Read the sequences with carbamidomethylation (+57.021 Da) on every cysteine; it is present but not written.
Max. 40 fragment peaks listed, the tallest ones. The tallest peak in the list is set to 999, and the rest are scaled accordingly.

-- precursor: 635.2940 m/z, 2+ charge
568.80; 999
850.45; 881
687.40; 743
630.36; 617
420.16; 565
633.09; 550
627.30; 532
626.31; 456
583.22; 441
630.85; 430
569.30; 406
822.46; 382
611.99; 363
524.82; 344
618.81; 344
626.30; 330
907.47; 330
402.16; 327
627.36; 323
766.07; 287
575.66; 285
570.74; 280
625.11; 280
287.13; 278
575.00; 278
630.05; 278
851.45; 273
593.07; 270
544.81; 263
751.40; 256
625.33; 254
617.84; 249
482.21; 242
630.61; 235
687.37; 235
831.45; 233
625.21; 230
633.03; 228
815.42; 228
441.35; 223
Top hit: KKLADMYGGGDD
Match confidence: 90%
Could also be: none found
Chemical formula: C53H84N14O20S
Explained intensity: 33%
Backbone bonds with an ion: 5 of 11
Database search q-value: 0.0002
Protein match: Cadherin-2 (CDH2, P19022)
Organism: Homo sapiens
Precursor neutral mass: 1268.573 Da
Residues whose order the peaks leave open: K1-A4, D5-M6, G9-D11
Assigned peaks: [(568.80, "b11^2"), (850.45, "b7"), (687.40, "b6"), (420.16, "y5"), (626.31, "p-H2O^2"), (583.22, "y6"), (907.47, "b8"), (851.45, "b7 iso1"), (441.35, "b4")]

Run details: Sample source (organism): Homo sapiens. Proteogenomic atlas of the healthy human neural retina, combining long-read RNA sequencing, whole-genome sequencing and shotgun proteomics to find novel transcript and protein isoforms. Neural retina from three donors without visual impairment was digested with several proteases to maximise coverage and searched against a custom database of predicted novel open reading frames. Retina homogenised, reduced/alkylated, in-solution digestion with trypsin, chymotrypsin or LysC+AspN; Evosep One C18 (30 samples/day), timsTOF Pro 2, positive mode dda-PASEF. Conditions of this sample: material: neural retina; clinical group: healthy (no visual impairment). Digested with chymotrypsin. MS used: timsTOF Pro 2. Low-resolution MS/MS; allow 0.5 m/z on fragment masses.